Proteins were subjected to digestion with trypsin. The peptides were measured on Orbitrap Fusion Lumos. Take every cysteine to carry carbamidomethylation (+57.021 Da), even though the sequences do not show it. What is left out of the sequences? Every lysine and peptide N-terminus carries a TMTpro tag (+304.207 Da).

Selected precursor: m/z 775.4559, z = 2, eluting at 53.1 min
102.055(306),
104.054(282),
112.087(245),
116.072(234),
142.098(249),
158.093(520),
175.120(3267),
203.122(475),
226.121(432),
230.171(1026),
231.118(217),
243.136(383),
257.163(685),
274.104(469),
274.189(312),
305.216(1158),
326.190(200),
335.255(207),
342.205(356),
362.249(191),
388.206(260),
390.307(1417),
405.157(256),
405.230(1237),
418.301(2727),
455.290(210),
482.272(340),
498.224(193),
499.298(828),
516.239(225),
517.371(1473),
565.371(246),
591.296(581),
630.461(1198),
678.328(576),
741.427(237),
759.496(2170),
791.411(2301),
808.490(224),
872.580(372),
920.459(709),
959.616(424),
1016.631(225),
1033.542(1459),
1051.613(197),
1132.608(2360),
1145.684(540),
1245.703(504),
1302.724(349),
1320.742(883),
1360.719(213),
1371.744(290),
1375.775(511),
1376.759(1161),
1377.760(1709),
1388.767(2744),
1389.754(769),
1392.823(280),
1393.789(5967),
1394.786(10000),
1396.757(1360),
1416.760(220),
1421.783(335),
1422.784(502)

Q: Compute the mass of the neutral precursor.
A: Evaluating 2 × (m/z − 1.00728) gives 1548.897 Da.

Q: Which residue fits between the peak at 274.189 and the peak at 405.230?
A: gap=131.041; residue=methionine (M); residue mass=131.040

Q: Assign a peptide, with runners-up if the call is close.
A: LVLELSGEMVR - 0.99

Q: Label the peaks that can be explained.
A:
immonium E	102.055
immonium M	104.054
immonium R-NH3	112.087
y1-NH3	158.093
y1	175.120
int(MV-CO)	203.122
int(MV)	231.118
int(LE)	243.136
y2-NH3	257.163
int(SGE)	274.104
y2	274.189
intact tag	305.216
int(VLE)	342.205
y3-NH3	388.206
a1	390.307
y3	405.230
b1	418.301
int(VLEL)	455.290
b2	517.371
y5	591.296
b3	630.461
y6	678.328
b4	759.496
y7	791.411
b5	872.580
y8	920.459
b6	959.616
b7	1016.631
y9	1033.542
y10	1132.608
b8	1145.684
b10	1375.775

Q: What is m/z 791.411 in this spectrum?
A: m/z 791.411 = y7; the last 7 residues (LSGEMVR), charge 1+.